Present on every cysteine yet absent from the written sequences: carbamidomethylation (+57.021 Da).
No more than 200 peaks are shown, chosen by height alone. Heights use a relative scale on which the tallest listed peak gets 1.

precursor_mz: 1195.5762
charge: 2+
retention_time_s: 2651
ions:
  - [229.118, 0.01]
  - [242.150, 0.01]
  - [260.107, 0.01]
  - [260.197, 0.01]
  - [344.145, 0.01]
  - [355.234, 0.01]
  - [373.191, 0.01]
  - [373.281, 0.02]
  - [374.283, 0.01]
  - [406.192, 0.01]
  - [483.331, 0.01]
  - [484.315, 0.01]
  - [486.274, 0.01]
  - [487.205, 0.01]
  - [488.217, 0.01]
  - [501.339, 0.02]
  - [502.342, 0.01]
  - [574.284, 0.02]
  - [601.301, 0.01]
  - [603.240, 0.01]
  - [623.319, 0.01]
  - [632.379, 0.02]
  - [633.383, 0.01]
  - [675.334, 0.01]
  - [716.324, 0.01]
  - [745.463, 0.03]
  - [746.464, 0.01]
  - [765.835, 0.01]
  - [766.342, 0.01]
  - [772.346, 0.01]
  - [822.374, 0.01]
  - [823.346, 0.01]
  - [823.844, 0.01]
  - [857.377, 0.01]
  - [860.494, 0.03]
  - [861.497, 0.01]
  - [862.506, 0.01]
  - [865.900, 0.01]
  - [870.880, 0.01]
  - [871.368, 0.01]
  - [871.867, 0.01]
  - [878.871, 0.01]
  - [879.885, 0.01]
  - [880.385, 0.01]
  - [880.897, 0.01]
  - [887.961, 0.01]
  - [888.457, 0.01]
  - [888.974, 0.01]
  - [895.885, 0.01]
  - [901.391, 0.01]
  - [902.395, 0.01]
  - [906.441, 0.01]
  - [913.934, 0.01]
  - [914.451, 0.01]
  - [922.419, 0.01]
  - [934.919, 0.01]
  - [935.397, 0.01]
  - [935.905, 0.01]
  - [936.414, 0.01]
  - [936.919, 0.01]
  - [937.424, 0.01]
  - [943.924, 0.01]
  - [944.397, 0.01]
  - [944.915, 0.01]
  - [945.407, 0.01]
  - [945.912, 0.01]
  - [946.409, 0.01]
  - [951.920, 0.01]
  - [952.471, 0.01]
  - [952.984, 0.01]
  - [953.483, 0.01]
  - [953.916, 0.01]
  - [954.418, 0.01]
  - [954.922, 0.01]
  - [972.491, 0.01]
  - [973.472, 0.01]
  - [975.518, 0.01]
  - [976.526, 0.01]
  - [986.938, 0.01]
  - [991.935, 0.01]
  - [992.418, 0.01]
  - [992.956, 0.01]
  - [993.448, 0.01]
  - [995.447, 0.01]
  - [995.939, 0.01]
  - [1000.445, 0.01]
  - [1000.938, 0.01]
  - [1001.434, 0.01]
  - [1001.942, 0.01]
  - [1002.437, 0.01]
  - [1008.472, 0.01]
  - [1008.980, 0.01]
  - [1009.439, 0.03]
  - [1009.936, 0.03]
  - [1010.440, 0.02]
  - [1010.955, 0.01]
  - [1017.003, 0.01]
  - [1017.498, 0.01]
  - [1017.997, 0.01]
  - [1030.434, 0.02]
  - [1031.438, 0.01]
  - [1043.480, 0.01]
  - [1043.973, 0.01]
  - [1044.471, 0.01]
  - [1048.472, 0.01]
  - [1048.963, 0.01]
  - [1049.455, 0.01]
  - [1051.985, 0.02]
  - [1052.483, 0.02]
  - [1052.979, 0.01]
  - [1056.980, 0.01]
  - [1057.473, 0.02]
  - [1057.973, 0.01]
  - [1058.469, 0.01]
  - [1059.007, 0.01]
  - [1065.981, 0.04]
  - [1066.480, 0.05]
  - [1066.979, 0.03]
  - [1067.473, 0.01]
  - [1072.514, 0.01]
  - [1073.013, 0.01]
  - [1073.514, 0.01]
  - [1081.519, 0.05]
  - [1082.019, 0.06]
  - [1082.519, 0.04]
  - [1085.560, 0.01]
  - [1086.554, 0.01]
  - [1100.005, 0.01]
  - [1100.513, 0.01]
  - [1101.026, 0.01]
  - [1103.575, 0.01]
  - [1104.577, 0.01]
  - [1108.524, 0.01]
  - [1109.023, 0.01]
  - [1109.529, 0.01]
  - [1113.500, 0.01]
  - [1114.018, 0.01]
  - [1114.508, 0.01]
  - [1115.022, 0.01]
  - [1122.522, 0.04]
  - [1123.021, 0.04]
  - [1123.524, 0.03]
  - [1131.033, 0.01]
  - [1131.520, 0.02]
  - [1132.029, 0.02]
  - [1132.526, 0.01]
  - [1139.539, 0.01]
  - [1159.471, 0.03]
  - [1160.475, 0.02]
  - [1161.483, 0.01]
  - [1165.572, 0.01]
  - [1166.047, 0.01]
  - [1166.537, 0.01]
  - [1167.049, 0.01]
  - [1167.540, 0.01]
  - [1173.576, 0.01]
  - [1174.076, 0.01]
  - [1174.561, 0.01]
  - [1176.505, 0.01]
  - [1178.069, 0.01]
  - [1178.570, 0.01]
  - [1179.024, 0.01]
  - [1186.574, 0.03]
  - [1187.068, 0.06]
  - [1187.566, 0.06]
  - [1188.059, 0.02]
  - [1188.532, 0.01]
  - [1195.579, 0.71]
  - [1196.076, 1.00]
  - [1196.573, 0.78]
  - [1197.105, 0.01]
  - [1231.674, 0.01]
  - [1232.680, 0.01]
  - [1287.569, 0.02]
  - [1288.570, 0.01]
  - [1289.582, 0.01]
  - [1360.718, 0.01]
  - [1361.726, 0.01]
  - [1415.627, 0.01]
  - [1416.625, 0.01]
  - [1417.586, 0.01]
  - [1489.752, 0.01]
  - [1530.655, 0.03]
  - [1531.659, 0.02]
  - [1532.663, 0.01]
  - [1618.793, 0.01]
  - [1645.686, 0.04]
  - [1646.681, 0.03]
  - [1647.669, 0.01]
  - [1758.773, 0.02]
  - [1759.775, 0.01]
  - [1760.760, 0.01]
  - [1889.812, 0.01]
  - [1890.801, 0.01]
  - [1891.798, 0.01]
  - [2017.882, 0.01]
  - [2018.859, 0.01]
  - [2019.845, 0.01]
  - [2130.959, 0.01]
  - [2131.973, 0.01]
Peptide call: LDEEEREEEKQDDIMQLLK (confident)
Formula: C99H164N26O40S
Theoretical neutral mass: 2389.1319 Da
Error: +2.5 ppm
Species: Photorhabdus laumondii
Measured neutral mass: 2389.138 Da
Order not fixed by the main ion series: L1-D2
Fragment assignments:
| m/z | ion |
|---|---|
| 1196.076 | precursor²⁺ 13C |
| 1196.573 | precursor²⁺ 13C2 |
| 1195.579 | precursor²⁺ |
| 1187.068 | precursor-NH3²⁺ |
| 1082.019 | y17²⁺ 13C |
| 1187.566 | precursor-NH3²⁺ 13C |
| 1081.519 | y17²⁺ |
| 1066.480 | b17²⁺ 13C |
| 1123.021 | b18²⁺ 13C |
| 1065.981 | b17²⁺ |
| 1082.519 | y17²⁺ 13C2 |
| 1645.686 | b13 |
| 1122.522 | b18²⁺ |
| 745.463 | y6 |
| 1186.574 | precursor-H2O²⁺ |
| 1159.471 | b9 |
| 1009.936 | b16²⁺ 13C |
| 1530.655 | b12 |
| 1066.979 | b17²⁺ 13C2 |
| 860.494 | y7 |
| 1123.524 | b18²⁺ 13C2 |
| 1009.439 | b16²⁺ |
| 1646.681 | b13 13C |
| 1188.059 | precursor-NH3²⁺ 13C2 |
| 373.281 | y3 |
| 1531.659 | b12 13C |
| 1030.434 | b8 |
| 632.379 | y5 |
| 501.339 | y4 |
| 1057.473 | b17-NH3²⁺ |
| 1287.569 | b10 |
| 1010.440 | b16²⁺ 13C2 |
| 1758.773 | b14 |
| 1160.475 | b9 13C |
| 1889.812 | b15 |
| 952.471 | y15²⁺ |
| 1057.973 | b17-NH3²⁺ 13C |
| 952.984 | y15²⁺ 13C |
| 1759.775 | b14 13C |
| 1890.801 | b15 13C |
| 746.464 | y6 13C |
| 861.497 | y7 13C |
| 823.346 | b13²⁺ |
| 879.885 | b14²⁺ |
| 2017.882 | b16 |
| 260.197 | y2 |
| 373.191 | int. IMQ |
| 1031.438 | b8 13C |
| 1288.570 | b10 13C |
| 1415.627 | b11 |
| 1231.674 | y10 |
| 1056.980 | b17-H2O²⁺ |
| 2018.859 | b16 13C |
| 888.457 | y14²⁺ 13C |
| 1017.498 | y16²⁺ 13C |
| 1103.575 | y9 |
| 260.107 | int. MQ |
| 1073.013 | y17-NH3²⁺ |
| 880.385 | b14²⁺ 13C |
| 1647.669 | b13 13C2 |
| 1114.018 | b18-NH3²⁺ |
| 975.518 | y8 |
| 901.391 | b7 |
| 1114.508 | b18-NH3²⁺ 13C |
| 772.346 | b6 |
| 887.961 | y14²⁺ |
| 945.407 | b15²⁺ |
| 1017.003 | y16²⁺ |
| 1232.680 | y10 13C |
| 936.414 | b15-H2O²⁺ |
| 1532.663 | b12 13C2 |
| 823.844 | b13²⁺ 13C |
| 1360.718 | y11 |
| 484.315 | y4-NH3 |
| 936.919 | b15-H2O²⁺ 13C |
| 633.383 | y5 13C |
| 1017.997 | y16²⁺ 13C2 |
| 1073.514 | y17-NH3²⁺ 13C |
| 953.483 | y15²⁺ 13C2 |
| 1416.625 | b11 13C |
| 2019.845 | b16 13C2 |
| 945.912 | b15²⁺ 13C |
| 1361.726 | y11 13C |
| 1891.798 | b15 13C2 |
| 1002.437 | a8 |
| 486.274 | int. IMQL |
| 1058.469 | b17-NH3²⁺ 13C2 |
| 1072.514 | y17-H2O²⁺ |
| 937.424 | b15-H2O²⁺ 13C2 |
| 1010.955 | b16²⁺ 13C3 |
| 765.835 | b12²⁺ |
| 1760.760 | b14 13C2 |
| 1104.577 | y9 13C |
| 1085.560 | y9-H2O |
| 1008.980 | y16-NH3²⁺ 13C |
| 976.526 | y8 13C |
| 870.880 | b14-H2O²⁺ |
| 871.368 | b14-NH3²⁺ |
| 502.342 | y4 13C |
| 483.331 | y4-H2O |
| 1008.472 | y16-NH3²⁺ |
| 1086.554 | y9-H2O 13C |
| 344.145 | int. DDI |
| 1489.752 | y12 |
| 1115.022 | b18-NH3²⁺ 13C2 |
| 2131.973 | b17 13C |
| 1161.483 | b9 13C2 |
| 229.118 | b2 |
| 902.395 | b7 13C |
| 374.283 | y3 13C |
| 1289.582 | b10 13C2 |
| 880.897 | b14²⁺ 13C2 |
| 1067.473 | b17²⁺ 13C3 |
| 946.409 | b15²⁺ 13C2 |
| 766.342 | b12²⁺ 13C |
| 1618.793 | y13 |
| 871.867 | b14-NH3²⁺ 13C |
| 862.506 | y7 13C2 |
| 355.234 | int. QLL |
| 242.150 | int. QL |
| 488.217 | int. DIMQ |
| 2130.959 | b17 |
| 487.205 | b4 |

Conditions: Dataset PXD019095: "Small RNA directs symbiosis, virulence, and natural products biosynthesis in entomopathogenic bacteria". The sample comes from Photorhabdus laumondii. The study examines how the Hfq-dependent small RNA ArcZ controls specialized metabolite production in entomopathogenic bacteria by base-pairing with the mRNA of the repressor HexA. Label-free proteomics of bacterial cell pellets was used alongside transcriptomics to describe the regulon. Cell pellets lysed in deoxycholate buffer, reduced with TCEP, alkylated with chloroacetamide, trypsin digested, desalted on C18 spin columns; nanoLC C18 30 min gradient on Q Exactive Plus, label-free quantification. The protease here was trypsin.